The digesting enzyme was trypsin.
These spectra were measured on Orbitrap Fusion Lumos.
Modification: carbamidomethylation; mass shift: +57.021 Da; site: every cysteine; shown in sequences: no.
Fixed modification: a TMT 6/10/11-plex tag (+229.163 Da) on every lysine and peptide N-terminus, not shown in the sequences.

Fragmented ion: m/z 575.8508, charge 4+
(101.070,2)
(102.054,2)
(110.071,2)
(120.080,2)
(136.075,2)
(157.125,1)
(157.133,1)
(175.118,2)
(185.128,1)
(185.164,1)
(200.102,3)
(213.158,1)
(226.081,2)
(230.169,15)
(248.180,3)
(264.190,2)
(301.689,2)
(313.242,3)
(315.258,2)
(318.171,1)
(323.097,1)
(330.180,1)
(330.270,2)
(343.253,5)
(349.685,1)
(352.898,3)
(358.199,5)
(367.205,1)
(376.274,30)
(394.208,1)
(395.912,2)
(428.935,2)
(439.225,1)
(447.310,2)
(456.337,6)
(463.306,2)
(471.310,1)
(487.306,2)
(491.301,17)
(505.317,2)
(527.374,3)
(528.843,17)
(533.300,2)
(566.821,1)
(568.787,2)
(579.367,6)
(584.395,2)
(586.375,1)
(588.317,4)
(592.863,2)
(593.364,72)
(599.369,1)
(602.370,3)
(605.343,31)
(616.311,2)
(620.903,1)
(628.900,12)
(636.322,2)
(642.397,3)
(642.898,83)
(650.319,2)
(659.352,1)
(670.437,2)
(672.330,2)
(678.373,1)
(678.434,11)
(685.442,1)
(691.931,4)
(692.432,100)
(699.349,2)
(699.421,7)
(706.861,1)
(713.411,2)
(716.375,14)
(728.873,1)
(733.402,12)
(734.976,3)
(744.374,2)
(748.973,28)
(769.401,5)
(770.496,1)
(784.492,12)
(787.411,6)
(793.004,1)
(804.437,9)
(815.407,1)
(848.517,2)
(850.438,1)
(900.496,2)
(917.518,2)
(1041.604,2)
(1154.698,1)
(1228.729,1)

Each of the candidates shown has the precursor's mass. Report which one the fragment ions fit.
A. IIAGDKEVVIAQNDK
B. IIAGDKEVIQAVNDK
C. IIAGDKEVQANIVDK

The answer is A.

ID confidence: confident, 99%
Explained peaks: {"101.070": "imm(Q)", "102.054": "imm(E)", "157.133": "int. IA-28", "185.128": "int. IA", "185.164": "int. VI-28", "200.102": "int. AQ", "213.158": "int. VI", "230.169": "whole tag", "315.258": "a1", "343.253": "b1", "358.199": "y4-18^2+", "367.205": "y4^2+", "376.274": "y1", "394.208": "y5-17^2+", "456.337": "b2", "487.306": "int. KE", "491.301": "y2", "527.374": "b3", "528.843": "b6^2+", "584.395": "b4", "586.375": "int. KEV", "588.317": "y3-17", "593.364": "b7^2+", "605.343": "y3", "642.898": "b8^2+", "659.352": "int. GDKE", "685.442": "int. KEVV", "692.432": "b9^2+", "699.421": "b5", "716.375": "y4-17", "733.402": "y4", "748.973": "b10^2+", "784.492": "b11^2+", "787.411": "y5-17", "804.437": "y5", "848.517": "b12^2+", "900.496": "y6-17", "917.518": "y6"}